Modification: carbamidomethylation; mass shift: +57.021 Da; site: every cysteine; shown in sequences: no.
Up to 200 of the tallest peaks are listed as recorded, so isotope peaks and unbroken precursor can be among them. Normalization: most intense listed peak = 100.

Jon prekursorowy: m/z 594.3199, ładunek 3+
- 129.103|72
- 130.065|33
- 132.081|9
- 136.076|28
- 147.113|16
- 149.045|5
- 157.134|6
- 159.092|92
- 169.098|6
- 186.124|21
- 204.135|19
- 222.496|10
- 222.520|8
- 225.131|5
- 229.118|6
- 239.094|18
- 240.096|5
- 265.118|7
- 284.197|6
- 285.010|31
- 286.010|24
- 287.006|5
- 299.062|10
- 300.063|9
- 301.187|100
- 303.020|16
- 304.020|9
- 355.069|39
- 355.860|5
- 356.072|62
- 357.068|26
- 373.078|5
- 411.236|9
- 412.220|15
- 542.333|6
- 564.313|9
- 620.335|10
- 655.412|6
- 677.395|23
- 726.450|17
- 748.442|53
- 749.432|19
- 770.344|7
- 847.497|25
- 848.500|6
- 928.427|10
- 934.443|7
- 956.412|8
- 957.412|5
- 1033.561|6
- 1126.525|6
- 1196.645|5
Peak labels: nothing assigned
Suggested sequence: no reliable match
Precursor neutral mass: 1779.938 Da

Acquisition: Enzyme: trypsin. Precursor fragmentation: HCD.